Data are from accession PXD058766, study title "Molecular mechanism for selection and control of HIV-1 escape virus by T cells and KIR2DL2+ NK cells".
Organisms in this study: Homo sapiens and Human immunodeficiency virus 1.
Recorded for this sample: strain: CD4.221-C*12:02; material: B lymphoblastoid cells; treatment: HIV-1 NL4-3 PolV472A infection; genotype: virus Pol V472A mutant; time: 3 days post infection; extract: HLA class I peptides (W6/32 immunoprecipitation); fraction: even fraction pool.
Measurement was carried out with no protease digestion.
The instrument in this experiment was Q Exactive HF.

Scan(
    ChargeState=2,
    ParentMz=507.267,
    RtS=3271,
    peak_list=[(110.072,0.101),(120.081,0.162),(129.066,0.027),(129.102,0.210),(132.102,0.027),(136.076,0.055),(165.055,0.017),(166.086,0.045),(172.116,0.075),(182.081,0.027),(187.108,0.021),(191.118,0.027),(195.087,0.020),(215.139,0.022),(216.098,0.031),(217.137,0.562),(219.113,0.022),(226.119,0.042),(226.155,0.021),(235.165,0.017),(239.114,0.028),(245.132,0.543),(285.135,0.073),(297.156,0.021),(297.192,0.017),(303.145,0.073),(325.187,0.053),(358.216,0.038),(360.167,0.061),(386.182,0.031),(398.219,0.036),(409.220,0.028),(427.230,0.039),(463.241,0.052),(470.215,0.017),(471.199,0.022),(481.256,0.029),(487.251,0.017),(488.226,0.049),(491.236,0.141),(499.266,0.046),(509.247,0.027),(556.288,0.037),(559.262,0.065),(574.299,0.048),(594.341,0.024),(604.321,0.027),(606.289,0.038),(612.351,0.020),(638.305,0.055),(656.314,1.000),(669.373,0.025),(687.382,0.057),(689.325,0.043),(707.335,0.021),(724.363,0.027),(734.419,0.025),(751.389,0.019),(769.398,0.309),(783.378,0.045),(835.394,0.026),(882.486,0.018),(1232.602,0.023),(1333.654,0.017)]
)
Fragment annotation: y1 +F = 166.09; y2 +H = 303.15; y3 +G = 360.17; y4 +Q = 488.23; y5 +A = 559.26; y6 +P = 656.31; y7 +I = 769.40; y8 +I = 882.49; b2 +MI = 245.13; b3 +I = 358.22; y2-H2O = 285.14; y4-H2O = 470.22; y4-NH3 = 471.20; a2 = 217.14; int GH = 195.09; int PAQ = 297.16; int PAQGH = 491.24; imm H = 110.07; imm F = 120.08
Candidate sequences: {"MIIPAQGHF": "99%"}
Mods: none
Chemical formula: C47H72N12O11S
Protein match: Protein ERGIC-53 (LMAN1, P49257)
Residues: 236-244
Taxon: Homo sapiens